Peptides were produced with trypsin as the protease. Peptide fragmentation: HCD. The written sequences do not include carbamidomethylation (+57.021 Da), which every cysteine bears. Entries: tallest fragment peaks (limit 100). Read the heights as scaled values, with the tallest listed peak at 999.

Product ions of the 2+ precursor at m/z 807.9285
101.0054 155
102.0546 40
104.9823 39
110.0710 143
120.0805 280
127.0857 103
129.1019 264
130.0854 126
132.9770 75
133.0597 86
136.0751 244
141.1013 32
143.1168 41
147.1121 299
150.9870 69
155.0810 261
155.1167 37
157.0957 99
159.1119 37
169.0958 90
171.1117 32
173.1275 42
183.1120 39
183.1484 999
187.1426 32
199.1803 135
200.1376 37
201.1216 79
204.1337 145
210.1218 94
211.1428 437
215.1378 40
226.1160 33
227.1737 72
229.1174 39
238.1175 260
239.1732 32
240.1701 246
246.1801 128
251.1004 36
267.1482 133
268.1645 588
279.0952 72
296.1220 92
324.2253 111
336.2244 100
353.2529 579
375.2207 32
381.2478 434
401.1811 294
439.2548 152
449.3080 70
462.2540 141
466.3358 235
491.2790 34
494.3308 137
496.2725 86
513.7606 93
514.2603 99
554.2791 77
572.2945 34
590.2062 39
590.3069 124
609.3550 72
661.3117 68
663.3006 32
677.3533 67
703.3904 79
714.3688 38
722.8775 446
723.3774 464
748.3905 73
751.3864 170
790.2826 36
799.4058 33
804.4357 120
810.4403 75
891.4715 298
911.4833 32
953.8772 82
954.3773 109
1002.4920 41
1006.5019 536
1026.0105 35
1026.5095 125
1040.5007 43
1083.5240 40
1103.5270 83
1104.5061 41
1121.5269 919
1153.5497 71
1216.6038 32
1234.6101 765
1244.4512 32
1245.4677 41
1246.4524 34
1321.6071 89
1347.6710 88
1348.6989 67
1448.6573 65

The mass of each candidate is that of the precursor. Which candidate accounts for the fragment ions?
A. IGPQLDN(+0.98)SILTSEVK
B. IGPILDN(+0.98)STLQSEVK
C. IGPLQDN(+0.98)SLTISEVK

B fits best. Matched b and y ions: 9 for A, 18 for B and 11 for C.

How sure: near certain
Fragment assignments: y1 at 147.1121 | y2 at 246.1801 | y3 at 375.2207 | y4 at 462.2540 | y5 at 590.3069 | y6 at 703.3904 | y7 at 804.4357 | y8 at 891.4715 | y9 at 1006.5019 | y10 at 1121.5269 | y11 at 1234.6101 | y13 2+ at 722.8775 | y14 2+ at 751.3864 | b2 at 171.1117 | b3 at 268.1645 | b4 at 381.2478 | b5 at 494.3308 | b6 at 609.3550 | y1-H2O at 129.1019 | y1-NH3 at 130.0854 | y5-H2O at 572.2945 | y10-NH3 at 1104.5061 | y11-H2O at 1216.6038 | y13-NH3 2+ at 714.3688 | a2 at 143.1168 | a3 at 240.1701 | a4 at 353.2529 | a5 at 466.3358 | internal GP-CO at 127.0857 | internal GP at 155.0810 | internal PI-CO at 183.1484 | internal TL-CO at 187.1426 | internal IL-CO at 199.1803 | internal LD-CO at 201.1216 | internal PI at 211.1428 | internal TL at 215.1378 | internal IL at 227.1737 | internal LD at 229.1174 | internal PIL at 324.2253 | internal PILD at 439.2548 | internal PILDN(+0.98) at 554.2791 | imm(E) at 102.0546 | y13 2+ isotope at 723.3774